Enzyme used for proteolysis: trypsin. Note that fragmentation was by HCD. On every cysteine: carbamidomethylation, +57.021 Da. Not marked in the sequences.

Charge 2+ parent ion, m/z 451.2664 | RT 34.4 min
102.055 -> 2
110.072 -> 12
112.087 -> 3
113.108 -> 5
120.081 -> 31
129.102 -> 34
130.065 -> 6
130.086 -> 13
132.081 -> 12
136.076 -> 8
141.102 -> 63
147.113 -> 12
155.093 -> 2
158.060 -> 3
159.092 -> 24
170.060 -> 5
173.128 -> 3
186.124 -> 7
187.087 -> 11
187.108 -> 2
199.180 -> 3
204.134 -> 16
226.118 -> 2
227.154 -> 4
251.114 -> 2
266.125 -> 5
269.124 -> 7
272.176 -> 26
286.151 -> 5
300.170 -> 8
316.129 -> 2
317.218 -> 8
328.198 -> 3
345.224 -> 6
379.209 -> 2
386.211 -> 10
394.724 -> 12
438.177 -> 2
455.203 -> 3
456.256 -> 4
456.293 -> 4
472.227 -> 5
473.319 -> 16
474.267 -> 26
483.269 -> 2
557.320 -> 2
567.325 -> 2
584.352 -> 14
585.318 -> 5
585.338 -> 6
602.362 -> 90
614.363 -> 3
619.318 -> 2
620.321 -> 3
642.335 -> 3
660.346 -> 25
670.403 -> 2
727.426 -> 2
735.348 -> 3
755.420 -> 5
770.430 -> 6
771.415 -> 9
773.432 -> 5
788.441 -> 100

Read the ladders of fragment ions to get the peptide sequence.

The neutral mass calculated from the precursor m/z 451.2664 and charge 2+ is 900.518 Da.

Beginning at water plus a proton (19.018), read the y ions from the C-terminus:
y1 147.113: +128.095 = K
y2 204.134: +57.021 = G
y3 317.218: +113.084 = L/I
y4 473.319: +156.101 = R
y5 602.362: +129.043 = E
y6 788.441: +186.079 = W
The last y ion falls 113.08 short of MH+, which corresponds to L/I

b series, read from the N-terminus, beginning at a proton (1.007):
b2 300.170: +299.163 = a mass that would fit L/I + W
b4 585.318: +285.148 = a mass that would fit E + R, or V + W
b6 755.420: +170.102 = a mass that would fit A + V, or G + L/I
What is left from the last b ion to MH+ less water: 128.09 = K

The spectrum matches LWERLGK, whose calculated mass is 900.518 Da. The masses do not tell L from I, so that choice is not read from the ladders.

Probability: 99%
Ions assigned: {"y6": 788.441, "y5": 602.362, "y1-H2O": 129.102, "a2": 272.176, "imm(W)": 159.092, "y2": 204.134, "y4": 473.319, "y5-H2O": 584.352, "y1-NH3": 130.086, "y1": 147.113, "y6^2": 394.724, "y6-NH3^2": 386.211, "y6-NH3": 771.415, "b2": 300.170, "y3": 317.218, "y2-H2O": 186.124, "y6-H2O": 770.430, "y5-NH3": 585.338, "b4": 585.318, "int WER": 472.227, "int ER": 286.151, "b6": 755.420, "int ERLG": 456.256, "y4-NH3": 456.293, "imm(R-NH3)": 112.087, "a4": 557.320, "y2-NH3": 187.108, "int WE": 316.129, "a6": 727.426, "imm(E)": 102.055}